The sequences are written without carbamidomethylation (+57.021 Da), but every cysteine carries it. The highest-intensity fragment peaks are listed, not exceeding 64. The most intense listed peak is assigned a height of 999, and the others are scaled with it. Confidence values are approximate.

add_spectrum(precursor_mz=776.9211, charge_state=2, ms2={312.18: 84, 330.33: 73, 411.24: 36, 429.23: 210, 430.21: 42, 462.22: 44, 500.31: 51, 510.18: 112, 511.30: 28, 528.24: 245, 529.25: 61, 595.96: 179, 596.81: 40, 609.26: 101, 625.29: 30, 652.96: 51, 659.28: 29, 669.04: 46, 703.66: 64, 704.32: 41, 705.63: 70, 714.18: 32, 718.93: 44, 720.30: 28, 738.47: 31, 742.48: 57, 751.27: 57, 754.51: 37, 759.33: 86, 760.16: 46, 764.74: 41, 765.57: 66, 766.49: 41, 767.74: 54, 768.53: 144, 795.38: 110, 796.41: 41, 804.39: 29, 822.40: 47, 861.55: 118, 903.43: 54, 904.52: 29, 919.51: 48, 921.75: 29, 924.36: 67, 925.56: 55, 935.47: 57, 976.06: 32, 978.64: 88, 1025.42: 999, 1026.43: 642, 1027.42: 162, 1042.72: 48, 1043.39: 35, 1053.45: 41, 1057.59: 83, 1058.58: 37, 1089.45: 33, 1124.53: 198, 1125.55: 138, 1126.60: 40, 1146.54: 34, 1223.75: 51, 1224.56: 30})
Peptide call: DTIVVPYGGYSIIR
Match confidence: 99%
Molecular formula: C72H113N17O21; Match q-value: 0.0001; Order not shown by the fragments: D1-I3, Y7-R14
What each peak is:
y(9)	1025.42
y(9) 13C	1026.43
b(5)	528.24
b(4)	429.23
y(10)	1124.53
y(10) 13C	1125.55
b(5)-H2O	510.18
b(3)-H2O	312.18
b(3)	330.33
b(5) 13C	529.25
y(11)	1223.75
a(5)	500.31
b(4) 13C	430.21
b(4)-H2O	411.24
y(11) 13C	1224.56
b(6)	625.29
b(5)-H2O 13C	511.30

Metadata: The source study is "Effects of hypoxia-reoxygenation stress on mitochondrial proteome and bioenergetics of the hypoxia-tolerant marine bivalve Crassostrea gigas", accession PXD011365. Sample organism: Magallana gigas. Recorded for this sample: material: gill mitochondria; extract: phosphoprotein-enriched mitochondrial proteins. Proteins were subjected to digestion with trypsin. Fragment m/z values are accurate only to about 0.5.